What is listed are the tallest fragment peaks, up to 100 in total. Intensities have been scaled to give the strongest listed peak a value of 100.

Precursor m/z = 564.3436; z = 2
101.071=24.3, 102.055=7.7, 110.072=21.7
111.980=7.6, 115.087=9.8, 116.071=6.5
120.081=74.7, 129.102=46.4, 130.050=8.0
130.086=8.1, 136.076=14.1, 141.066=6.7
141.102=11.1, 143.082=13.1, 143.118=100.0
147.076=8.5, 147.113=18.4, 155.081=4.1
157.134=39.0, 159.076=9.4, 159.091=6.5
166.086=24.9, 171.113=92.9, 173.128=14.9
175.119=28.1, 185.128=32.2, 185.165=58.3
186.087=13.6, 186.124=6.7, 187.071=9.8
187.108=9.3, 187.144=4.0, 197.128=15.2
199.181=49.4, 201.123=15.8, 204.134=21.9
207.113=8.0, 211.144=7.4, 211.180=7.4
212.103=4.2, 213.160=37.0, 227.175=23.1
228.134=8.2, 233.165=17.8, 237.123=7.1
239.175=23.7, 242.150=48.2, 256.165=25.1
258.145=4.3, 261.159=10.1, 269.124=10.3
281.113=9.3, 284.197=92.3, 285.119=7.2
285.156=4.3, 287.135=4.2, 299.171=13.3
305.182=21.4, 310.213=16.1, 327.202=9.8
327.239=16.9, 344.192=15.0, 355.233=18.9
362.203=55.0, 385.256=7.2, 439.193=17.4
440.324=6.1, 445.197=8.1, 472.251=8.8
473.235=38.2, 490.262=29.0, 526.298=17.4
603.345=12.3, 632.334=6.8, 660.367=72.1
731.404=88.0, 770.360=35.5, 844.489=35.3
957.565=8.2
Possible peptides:
1. GLLLAGIQGTGK | very strong
Molecular formula: C50H90N14O15 | Theoretical neutral mass: 1126.6710 Da | Precursor mass error: +1.5 ppm | Bond coverage: 10 of 11 | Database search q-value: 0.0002 | Protein's organism: Synechococcus elongatus
Marked peaks: 101.07: imm Q; 129.10: y1-H2O+; 130.09: y1-NH3+; 141.07: internal GT-H2O; 143.12: a2+; 147.11: y1+; 157.13: internal LA-CO; 159.08: internal GT; 171.11: b2+; 185.13: internal LA; 186.09: internal QG; 186.12: y2-H2O+; 187.11: y2-NH3+; 199.18: internal LL-CO; 204.13: y2+; 227.18: internal LL; 242.15: internal IQ; 269.12: internal QGT-H2O; 284.20: b3+; 287.14: internal QGT; 299.17: internal GIQ; 305.18: y3+; 344.19: y4-H2O+; 355.23: internal LLAG; 362.20: y4+; 472.25: y5-H2O+; 473.24: y5-NH3+; 490.26: y5+; 603.35: y6+; 660.37: y7+; 731.40: y8+; 844.49: y9+; 957.57: y10+

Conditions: The material is from Synechococcus elongatus PCC 7942 = FACHB-805. Experimental condition: strain: PCC 7942; material: isolated thylakoid membranes; genotype: wild type; medium: BG11; treatment: growth light (40 µmol photons m-2 s-1); time: 14 days. Enzyme: trypsin. Acquisition was done on Q Exactive.